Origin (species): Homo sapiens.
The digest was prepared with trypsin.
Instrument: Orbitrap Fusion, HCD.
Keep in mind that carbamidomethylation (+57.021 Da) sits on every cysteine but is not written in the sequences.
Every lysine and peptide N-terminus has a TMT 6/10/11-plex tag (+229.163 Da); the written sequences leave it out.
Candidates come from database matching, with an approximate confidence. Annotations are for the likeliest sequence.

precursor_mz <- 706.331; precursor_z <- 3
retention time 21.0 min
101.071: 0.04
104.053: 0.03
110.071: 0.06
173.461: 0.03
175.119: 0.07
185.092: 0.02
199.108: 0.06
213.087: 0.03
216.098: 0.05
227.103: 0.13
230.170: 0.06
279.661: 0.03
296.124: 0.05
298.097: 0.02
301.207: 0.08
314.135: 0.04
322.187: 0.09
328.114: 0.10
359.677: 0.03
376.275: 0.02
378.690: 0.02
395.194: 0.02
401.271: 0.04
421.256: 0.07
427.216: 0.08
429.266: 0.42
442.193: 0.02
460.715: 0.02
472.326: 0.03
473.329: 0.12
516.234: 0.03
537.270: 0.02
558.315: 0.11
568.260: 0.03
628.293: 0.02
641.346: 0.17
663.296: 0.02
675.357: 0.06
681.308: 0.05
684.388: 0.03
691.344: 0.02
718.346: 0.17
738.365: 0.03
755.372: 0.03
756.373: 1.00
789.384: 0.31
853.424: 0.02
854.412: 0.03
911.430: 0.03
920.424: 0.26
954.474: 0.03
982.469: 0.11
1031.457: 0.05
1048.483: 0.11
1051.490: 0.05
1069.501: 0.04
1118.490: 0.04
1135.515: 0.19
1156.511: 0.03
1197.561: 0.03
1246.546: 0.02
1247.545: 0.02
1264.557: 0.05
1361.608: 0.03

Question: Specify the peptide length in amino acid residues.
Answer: Length: 16 residues.

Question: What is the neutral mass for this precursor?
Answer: Using (m/z − 1.00728) × 3, the mass is 2115.971 Da.

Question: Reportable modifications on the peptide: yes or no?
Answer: No modifications to list.

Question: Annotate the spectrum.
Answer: 175.119: y1 | 322.187: y2 | 421.256: y3 | 558.315: y4 | 279.661: y4++ | 718.346: y5 | 359.677: y5++ | 789.384: y6 | 395.194: y6++ | 920.424: y7 | 460.715: y7++ | 1048.483: y8 | 1135.515: y9 | 568.260: y9++ | 1264.557: y10 | 1361.608: y11 | 681.308: y11++ | 301.207: b1 | 429.266: b2 | 641.346: b4 | 756.373: b5 | 853.424: b6 | 982.469: b7 | 1069.501: b8 | 1197.561: b9 | 1031.457: y8-NH3 | 516.234: y8-NH3++ | 1118.490: y9-NH3 | 1246.546: y10-H2O | 738.365: b5-H2O | 1051.490: b8-H2O | 401.271: a2 | 954.474: a7 | 185.092: internal PD-CO | 199.108: internal PE-CO | 213.087: internal PD | 216.098: internal SQ | 227.103: internal PE | 296.124: internal PES-H2O | 298.097: internal CH | 314.135: internal PES | 328.114: internal PDD | 442.193: internal PESQ | 101.071: imm(Q) | 104.053: imm(M) | 110.071: imm(H) | 230.170: intact tag | 1247.545: y10-H2O 13C

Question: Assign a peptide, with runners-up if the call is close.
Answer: AQPDDPESQMACHVFR - 99%

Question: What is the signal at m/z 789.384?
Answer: That peak, m/z 789.384, is y6: the last 6 residues (ACHVFR), charge 1+.